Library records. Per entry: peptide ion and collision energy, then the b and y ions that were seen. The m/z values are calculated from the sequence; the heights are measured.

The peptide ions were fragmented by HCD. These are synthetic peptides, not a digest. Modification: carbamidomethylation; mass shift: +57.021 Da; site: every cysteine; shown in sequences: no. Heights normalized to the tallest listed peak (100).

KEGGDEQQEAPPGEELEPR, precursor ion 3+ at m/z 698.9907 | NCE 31
175.119 5 y1+
258.145 2 b2+
272.172 27 y2+
372.662 6 b7++
401.214 1 y3+
436.691 5 b8++
463.733 15 y8++
487.215 6 b5+
501.212 5 b9++
512.259 100 y9++
514.298 4 y4+
536.731 2 b10++
616.257 7 b6+
643.341 4 y5+
744.316 10 b7+
772.384 4 y6+
829.405 10 y7+
872.374 6 b8+
926.458 38 y8+
1001.417 7 b9+
1023.511 48 y9+
1072.454 25 b10+
1094.548 5 y10+

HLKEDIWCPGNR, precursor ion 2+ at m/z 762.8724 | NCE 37
175.119 25 y1+
251.150 100 b2+
443.236 34 y4+
603.267 22 y5+
789.346 32 y6+
902.430 57 y7+
1017.457 26 y8+
1146.500 43 y9+
1274.595 94 y10+
1387.679 16 y11+

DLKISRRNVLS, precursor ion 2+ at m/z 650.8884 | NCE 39
106.050 17 y1+
219.134 12 y2+
229.118 12 b2+
357.213 7 b3+
372.727 2 y6++
416.243 3 y7++
435.269 10 b7++
470.297 20 b4+
472.785 6 y8++
492.291 27 b8++
536.833 12 y9++
541.825 17 b9++
557.329 3 b5+
588.346 10 y5+
593.375 100 y10++
598.367 22 b10++
713.430 4 b6+

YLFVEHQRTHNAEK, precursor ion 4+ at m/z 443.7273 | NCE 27
147.113 8 y1+
276.155 2 y2+
277.155 11 b2+
347.193 2 y3+
374.192 7 y9+++
417.206 4 y10+++
424.223 1 b3+
428.225 2 y7++
450.229 18 y11+++
461.235 2 y4+
492.254 9 y8++
499.252 100 y12+++
499.585 80 b12+++
536.946 24 y13+++
537.280 23 b8++
560.784 60 y9++
598.294 1 y5+
625.305 54 y10++
674.839 41 y11++
748.374 12 y12++
748.873 10 b12++

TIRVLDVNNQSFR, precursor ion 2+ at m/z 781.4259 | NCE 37
175.119 48 y1+
215.139 27 b2+
322.187 4 y2+
371.240 35 b3+
409.219 9 y3+
470.309 8 b4+
537.278 8 y4+
583.393 14 b5+
651.321 8 y5+
674.360 7 y11++
698.420 98 b6+
730.902 3 y12++
765.364 16 y6+
797.488 14 b7+
864.432 100 y7+
911.531 15 b8+
979.459 39 y8+
1025.574 12 b9+
1092.543 39 y9+
1153.632 3 b10+
1191.612 35 y10+
1240.664 3 b11+
1387.733 4 b12+

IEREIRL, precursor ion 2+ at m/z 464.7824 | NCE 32
132.102 12 y1+
243.134 4 b2+
288.203 6 y2+
321.184 2 b5++
343.719 7 y5++
399.235 10 b3+
401.287 6 y3+
408.240 100 y6++
528.278 9 b4+
530.330 3 y4+
641.362 6 b5+
797.463 10 b6+
815.473 30 y6+

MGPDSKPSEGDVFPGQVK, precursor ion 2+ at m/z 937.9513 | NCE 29
147.113 4 y1+
246.181 7 y2+
286.122 5 b3+
401.149 11 b4+
488.181 18 b5+
528.314 80 y5+
616.276 26 b6+
630.317 5 y12++
675.382 18 y6+
713.329 5 b7+
737.880 14 y14++
774.451 9 y7+
800.361 3 b8+
843.920 10 y16++
864.898 3 b17++
872.431 11 y17++
946.499 8 y9+
1101.452 6 b11+
1162.574 6 y11+
1200.520 11 b12+
1259.627 100 y12+
1347.589 26 b13+
1387.722 6 y13+
1474.754 5 y14+
1589.781 3 y15+

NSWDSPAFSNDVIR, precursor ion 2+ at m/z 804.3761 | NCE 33
175.119 11 y1+
202.082 18 b2+
288.203 5 y2+
387.271 11 y3+
388.162 16 b3+
502.298 3 y4+
503.188 5 b4+
509.769 11 y9++
553.285 5 y10++
590.221 4 b5+
616.341 5 y5+
703.373 25 y6+
850.442 22 y7+
921.479 16 y8+
1018.532 100 y9+
1105.564 48 y10+
1220.591 45 y11+
1406.670 8 y12+

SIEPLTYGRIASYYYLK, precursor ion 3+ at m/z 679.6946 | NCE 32
147.113 15 y1+
201.123 45 b2+
260.197 15 y2+
330.166 8 b3+
586.324 5 y4+
617.335 14 y10++
698.867 18 y11++
749.387 38 y5+
805.932 17 y13++
836.419 5 y6+
854.459 100 y14++
907.456 2 y7+
918.980 46 y15++
1396.726 3 y11+
1497.774 2 y12+

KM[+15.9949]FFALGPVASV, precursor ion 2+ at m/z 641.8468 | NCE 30
118.086 15 y1+
205.118 69 y2+
276.155 17 y3+
377.701 2 b6++
406.212 21 b7++
423.206 4 b3+
454.739 27 b8++
472.277 10 y5+
504.273 15 b9++
529.298 15 y6+
539.791 4 b10++
570.274 7 b4+
583.307 4 b11++
641.312 17 b5+
642.382 16 y7+
713.419 2 y8+
754.396 37 b6+
811.417 100 b7+
860.488 1 y9+
908.470 2 b8+
1007.538 37 b9+
1078.575 24 b10+
1165.607 2 b11+